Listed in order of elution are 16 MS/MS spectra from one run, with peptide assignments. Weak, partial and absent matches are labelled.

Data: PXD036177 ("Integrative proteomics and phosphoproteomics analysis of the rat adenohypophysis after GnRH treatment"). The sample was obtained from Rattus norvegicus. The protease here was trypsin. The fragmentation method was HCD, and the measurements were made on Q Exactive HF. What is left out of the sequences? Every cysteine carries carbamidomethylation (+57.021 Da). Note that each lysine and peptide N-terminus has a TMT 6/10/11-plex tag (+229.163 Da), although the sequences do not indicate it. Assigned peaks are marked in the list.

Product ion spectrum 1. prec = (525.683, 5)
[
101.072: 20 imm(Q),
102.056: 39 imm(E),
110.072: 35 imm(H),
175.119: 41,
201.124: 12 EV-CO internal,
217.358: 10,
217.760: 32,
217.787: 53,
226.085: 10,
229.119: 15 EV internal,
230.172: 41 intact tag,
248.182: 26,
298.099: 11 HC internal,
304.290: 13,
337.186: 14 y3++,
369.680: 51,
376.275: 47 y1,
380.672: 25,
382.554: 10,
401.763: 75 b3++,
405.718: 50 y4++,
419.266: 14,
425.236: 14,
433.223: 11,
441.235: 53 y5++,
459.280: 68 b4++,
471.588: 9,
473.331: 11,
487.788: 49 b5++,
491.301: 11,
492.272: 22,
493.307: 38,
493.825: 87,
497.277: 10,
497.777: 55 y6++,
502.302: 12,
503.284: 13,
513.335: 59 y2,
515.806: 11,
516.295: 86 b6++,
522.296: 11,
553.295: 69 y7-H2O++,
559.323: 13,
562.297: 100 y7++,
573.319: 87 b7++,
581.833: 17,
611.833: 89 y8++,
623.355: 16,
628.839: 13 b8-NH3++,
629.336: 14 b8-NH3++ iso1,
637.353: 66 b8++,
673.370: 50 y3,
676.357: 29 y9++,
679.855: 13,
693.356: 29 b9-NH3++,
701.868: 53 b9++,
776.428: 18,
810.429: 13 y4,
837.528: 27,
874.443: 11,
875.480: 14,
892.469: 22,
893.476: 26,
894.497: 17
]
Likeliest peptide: TNKN(deam)GGNQEVEIAHCHK
How sure: confident

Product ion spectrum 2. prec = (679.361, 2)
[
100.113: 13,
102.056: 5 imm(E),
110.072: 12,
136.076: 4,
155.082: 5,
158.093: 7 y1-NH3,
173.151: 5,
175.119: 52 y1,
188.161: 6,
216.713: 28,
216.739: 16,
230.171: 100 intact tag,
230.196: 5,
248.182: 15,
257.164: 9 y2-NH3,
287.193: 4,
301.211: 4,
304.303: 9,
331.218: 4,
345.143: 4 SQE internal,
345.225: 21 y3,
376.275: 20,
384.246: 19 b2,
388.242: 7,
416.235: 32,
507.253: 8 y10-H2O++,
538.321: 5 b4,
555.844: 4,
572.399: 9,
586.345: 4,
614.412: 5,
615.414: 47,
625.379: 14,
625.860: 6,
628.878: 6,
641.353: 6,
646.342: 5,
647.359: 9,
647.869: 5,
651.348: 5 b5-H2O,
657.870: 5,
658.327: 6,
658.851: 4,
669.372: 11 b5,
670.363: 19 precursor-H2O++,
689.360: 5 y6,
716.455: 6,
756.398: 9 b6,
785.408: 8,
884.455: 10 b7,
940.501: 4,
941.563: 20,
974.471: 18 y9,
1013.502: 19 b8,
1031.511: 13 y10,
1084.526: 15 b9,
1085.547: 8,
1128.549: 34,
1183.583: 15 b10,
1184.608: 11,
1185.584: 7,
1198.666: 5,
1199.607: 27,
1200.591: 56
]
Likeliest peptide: PGPGMSQEAVR
How sure: confident

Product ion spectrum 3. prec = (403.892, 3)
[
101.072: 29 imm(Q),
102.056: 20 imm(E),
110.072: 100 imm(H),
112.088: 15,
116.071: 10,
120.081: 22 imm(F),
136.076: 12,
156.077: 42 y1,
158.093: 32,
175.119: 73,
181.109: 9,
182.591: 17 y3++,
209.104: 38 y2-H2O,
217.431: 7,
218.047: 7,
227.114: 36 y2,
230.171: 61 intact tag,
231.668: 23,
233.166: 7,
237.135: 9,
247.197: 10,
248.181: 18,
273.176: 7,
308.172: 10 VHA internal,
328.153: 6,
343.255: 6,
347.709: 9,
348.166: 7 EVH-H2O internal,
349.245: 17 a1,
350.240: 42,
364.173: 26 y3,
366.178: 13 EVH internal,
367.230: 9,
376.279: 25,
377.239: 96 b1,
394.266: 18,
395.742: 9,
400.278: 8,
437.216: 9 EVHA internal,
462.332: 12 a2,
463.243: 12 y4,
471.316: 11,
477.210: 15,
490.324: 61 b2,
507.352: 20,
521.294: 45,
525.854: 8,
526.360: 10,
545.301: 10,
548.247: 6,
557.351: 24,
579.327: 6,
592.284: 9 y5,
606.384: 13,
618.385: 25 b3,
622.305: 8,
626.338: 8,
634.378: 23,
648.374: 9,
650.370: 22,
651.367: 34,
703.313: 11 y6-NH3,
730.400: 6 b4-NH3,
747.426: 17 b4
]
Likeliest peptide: FIQEVHAH
How sure: confident

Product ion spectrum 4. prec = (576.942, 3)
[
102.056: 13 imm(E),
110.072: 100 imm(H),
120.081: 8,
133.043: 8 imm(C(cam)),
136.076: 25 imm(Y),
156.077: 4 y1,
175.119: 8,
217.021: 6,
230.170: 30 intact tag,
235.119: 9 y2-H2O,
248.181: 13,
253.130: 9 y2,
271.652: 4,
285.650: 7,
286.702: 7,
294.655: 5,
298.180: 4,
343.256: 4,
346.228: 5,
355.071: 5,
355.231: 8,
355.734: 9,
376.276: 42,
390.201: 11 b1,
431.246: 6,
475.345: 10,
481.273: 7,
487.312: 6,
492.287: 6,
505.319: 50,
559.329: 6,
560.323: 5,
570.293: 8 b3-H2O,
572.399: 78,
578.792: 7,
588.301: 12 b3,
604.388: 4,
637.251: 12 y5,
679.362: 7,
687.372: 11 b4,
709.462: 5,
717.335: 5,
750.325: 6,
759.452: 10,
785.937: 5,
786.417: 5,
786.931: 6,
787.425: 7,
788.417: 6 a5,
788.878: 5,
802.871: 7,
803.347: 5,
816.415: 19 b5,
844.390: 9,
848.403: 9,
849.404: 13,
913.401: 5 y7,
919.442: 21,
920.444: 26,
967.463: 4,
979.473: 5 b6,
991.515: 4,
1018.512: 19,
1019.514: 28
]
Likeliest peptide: CPTVEYICSHPH
How sure: probable

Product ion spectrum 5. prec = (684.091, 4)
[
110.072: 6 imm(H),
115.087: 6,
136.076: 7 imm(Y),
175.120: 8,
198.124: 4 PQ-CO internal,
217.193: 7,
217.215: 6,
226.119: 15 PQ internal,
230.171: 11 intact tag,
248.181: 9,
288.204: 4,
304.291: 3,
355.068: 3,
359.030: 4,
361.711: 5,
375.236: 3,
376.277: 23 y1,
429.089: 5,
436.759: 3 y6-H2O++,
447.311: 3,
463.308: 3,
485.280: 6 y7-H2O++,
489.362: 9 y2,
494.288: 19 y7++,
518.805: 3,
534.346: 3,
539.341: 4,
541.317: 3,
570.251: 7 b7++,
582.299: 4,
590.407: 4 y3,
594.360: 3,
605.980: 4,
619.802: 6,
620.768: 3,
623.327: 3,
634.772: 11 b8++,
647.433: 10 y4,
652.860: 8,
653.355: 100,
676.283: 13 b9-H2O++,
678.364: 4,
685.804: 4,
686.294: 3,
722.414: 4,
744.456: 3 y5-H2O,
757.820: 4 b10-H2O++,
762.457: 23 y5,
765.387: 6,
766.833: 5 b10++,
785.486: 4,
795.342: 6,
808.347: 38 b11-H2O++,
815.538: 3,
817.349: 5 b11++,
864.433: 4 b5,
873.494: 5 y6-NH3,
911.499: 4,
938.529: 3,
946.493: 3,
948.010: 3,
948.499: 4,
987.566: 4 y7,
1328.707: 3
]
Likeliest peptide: LHCSHCDETYTLPQN(deam)GTIK
How sure: confident

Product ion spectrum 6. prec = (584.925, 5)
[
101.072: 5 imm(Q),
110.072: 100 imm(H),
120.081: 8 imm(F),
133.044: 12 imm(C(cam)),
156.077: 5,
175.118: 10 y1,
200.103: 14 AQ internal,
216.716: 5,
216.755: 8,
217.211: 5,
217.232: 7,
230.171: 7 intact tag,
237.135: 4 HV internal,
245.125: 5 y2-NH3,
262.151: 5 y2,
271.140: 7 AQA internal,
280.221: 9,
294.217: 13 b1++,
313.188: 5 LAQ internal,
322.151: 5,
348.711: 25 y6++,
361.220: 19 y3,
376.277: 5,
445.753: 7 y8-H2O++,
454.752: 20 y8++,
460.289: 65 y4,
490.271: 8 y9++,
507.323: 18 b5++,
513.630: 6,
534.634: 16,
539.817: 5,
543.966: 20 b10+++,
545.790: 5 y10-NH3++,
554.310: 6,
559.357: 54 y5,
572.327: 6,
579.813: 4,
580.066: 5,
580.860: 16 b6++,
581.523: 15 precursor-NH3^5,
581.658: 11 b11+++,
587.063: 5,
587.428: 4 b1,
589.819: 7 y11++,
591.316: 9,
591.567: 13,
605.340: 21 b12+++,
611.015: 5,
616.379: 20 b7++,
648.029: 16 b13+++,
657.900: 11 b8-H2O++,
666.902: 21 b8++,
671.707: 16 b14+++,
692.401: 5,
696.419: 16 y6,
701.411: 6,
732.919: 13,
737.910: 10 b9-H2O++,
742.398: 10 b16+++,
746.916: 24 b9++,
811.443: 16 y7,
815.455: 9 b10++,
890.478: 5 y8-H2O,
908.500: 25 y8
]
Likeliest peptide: KPVTEFATCHLAQAPN(deam)HVVVSR
How sure: confident

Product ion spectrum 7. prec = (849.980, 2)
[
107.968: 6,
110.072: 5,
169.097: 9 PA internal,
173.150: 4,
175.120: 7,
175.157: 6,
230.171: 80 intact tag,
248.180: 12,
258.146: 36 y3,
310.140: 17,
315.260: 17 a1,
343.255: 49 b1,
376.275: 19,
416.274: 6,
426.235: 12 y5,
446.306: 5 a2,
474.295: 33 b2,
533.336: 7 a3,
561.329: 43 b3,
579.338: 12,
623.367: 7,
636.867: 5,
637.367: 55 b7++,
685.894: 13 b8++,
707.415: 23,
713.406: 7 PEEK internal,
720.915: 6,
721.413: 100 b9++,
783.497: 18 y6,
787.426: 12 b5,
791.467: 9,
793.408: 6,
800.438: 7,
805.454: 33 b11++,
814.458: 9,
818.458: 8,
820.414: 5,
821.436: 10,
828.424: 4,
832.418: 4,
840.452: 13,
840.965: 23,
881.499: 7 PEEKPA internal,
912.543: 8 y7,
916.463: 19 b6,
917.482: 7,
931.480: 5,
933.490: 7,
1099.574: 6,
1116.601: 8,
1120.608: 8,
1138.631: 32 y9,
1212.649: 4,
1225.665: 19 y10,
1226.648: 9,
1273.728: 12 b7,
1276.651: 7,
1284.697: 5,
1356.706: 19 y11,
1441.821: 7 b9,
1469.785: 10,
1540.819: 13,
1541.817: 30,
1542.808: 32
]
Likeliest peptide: LMSPEEKPAPAA
How sure: confident

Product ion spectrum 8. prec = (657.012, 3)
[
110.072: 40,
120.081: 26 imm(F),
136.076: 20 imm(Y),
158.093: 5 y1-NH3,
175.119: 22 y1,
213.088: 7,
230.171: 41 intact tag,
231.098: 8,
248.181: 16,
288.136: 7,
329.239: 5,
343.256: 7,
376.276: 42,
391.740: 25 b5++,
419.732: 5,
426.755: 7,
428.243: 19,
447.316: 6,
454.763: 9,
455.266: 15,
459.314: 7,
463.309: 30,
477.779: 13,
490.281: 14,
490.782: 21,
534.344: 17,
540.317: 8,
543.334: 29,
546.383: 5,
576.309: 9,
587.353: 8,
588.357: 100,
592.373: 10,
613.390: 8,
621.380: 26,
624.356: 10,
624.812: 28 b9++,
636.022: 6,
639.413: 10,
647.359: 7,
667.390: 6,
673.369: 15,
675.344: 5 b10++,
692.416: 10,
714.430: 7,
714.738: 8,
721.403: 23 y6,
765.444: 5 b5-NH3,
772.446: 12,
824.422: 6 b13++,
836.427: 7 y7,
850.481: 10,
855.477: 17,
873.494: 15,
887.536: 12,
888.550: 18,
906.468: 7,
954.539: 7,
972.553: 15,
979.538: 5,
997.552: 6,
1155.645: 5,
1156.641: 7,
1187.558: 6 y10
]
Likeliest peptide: ALRPDMGYN(deam)TLANFR
How sure: likely

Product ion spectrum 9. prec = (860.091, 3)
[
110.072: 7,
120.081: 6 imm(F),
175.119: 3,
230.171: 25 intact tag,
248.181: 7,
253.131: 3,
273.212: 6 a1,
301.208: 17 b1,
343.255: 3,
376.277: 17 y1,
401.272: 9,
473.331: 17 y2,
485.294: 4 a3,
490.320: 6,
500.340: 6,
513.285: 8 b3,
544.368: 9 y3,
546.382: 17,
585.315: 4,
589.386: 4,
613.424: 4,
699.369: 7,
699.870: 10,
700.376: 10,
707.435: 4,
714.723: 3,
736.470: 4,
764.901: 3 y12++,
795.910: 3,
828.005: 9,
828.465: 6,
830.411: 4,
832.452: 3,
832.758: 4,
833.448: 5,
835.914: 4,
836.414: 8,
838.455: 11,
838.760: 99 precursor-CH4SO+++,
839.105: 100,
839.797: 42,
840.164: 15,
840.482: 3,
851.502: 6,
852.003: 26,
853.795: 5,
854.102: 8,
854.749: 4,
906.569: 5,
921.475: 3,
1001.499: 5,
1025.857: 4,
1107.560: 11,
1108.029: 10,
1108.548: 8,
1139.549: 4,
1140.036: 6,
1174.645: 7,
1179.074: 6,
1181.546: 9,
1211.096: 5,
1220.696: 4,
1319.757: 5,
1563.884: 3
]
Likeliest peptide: APDM(ox)SSSEEFPSFGAQVAPK with a sodium ion in place of a proton (+21.982 Da) (unlocalised)
How sure: possible

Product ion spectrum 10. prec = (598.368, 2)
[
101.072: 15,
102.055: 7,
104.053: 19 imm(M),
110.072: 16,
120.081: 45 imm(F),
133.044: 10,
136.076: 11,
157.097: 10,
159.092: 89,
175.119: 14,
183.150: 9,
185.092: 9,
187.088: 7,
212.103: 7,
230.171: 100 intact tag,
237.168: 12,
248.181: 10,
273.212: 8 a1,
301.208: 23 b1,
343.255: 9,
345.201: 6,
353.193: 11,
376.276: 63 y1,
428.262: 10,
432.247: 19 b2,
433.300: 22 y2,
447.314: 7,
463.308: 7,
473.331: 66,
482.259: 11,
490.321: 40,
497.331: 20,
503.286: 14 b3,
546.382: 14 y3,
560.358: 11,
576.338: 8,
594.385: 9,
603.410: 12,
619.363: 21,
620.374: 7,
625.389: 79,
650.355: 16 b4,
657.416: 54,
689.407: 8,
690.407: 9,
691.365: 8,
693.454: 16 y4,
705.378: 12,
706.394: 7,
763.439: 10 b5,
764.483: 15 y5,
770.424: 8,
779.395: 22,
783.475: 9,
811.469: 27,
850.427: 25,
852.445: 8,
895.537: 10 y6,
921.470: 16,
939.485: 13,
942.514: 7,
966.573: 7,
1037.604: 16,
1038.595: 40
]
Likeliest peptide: AMAFLGK
How sure: probable
Other possibilities: AMAFIGK (unlikely)

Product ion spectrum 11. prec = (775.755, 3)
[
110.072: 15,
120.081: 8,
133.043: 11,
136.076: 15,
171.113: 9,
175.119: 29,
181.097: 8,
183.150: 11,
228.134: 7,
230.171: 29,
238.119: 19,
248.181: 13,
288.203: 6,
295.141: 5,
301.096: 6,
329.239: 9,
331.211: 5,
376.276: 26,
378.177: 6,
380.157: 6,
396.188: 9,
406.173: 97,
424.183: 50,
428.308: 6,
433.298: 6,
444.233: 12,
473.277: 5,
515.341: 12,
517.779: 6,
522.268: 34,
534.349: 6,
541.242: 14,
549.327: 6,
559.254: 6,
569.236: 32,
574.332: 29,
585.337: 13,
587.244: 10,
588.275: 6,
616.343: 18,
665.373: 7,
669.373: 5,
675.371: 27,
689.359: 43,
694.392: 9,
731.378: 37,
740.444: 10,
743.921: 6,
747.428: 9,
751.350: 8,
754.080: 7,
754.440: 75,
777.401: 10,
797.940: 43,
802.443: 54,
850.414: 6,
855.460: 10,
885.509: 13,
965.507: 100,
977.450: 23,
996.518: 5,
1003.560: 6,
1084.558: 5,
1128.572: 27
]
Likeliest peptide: no confident match

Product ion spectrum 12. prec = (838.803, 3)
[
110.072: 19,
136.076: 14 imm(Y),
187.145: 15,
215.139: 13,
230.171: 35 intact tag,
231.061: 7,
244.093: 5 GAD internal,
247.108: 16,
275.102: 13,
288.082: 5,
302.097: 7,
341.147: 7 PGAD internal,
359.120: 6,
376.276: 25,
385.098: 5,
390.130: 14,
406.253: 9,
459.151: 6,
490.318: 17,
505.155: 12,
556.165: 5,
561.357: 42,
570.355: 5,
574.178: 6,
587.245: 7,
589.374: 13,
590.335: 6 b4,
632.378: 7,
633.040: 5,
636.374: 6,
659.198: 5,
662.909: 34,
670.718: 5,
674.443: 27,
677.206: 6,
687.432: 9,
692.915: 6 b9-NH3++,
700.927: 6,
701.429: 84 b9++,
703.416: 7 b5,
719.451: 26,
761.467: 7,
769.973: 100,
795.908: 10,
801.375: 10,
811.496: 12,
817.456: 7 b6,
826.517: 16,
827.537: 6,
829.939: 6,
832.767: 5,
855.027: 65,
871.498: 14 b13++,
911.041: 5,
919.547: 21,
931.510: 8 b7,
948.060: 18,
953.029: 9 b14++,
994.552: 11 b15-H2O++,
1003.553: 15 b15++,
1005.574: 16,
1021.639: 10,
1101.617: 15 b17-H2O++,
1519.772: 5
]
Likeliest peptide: STATINNIKPGADYTITLY
How sure: likely

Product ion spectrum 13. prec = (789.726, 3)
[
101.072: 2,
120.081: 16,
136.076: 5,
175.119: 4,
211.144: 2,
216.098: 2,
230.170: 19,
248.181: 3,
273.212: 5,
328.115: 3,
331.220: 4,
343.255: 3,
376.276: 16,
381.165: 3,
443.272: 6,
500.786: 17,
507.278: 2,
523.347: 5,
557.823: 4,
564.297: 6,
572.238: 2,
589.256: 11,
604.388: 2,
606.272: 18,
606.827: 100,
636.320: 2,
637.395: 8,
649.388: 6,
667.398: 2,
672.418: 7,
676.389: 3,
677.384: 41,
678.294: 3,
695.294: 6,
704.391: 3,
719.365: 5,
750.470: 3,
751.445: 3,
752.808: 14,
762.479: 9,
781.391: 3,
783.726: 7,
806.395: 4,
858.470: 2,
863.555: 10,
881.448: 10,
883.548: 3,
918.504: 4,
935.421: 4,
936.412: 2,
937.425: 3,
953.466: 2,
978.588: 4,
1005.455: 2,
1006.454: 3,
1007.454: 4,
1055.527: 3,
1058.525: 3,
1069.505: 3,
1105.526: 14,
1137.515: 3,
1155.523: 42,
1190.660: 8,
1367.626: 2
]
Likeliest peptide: no reliable match

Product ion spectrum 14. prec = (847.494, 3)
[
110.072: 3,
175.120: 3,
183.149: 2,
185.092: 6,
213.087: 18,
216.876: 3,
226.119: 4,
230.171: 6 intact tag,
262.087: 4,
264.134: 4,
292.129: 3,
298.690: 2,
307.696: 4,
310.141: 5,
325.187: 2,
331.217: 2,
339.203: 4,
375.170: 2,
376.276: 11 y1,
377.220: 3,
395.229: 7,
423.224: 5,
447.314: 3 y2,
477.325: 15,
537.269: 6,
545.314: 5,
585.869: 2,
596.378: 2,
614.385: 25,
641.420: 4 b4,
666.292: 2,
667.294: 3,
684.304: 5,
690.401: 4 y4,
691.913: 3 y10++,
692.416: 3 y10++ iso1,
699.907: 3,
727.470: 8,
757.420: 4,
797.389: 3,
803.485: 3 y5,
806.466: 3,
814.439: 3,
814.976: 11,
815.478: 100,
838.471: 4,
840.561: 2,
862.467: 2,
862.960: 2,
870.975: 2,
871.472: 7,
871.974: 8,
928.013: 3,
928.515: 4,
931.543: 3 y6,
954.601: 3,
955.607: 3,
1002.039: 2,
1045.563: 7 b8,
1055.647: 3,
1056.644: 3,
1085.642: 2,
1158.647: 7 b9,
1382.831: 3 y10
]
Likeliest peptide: IAVQMSDAIPQLIQLDQAK
How sure: probable

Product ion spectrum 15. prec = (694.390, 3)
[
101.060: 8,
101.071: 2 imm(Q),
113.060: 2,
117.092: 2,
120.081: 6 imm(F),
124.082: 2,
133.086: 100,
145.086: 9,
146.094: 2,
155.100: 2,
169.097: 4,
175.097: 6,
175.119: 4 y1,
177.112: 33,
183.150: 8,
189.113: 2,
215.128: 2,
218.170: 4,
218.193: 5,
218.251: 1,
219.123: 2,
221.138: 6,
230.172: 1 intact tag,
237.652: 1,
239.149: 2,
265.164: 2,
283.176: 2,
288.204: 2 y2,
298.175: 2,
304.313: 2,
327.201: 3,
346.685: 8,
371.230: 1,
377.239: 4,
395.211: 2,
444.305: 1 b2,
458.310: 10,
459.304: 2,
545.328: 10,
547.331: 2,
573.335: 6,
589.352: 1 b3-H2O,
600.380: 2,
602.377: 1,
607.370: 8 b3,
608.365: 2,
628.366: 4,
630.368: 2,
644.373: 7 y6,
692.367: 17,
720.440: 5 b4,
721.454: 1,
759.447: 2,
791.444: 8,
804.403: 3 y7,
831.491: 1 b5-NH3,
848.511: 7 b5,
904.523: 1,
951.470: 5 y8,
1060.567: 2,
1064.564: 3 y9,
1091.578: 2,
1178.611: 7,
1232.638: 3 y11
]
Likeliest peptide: LTYLQPALFCGLGELR picked at isotope +1
How sure: confident

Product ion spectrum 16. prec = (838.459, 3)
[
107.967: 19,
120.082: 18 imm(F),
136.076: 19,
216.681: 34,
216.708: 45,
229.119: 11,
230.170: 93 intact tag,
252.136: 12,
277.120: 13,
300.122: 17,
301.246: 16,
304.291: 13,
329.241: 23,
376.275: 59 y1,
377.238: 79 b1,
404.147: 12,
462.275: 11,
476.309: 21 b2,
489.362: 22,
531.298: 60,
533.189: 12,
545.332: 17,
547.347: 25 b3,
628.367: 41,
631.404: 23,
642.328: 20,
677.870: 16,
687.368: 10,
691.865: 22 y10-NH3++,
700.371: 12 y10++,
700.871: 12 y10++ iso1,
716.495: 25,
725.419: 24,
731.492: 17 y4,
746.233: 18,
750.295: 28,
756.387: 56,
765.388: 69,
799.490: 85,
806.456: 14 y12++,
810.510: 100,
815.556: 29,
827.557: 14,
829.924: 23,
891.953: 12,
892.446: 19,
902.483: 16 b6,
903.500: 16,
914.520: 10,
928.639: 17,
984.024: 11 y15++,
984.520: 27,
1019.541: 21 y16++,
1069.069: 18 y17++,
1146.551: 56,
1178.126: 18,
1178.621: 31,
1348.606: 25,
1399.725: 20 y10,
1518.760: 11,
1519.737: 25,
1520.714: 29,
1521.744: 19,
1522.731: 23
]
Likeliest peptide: FVAPEEVLPFTEGDILEK + a sodium ion in place of a proton (+21.982 Da) (site open)
How sure: possible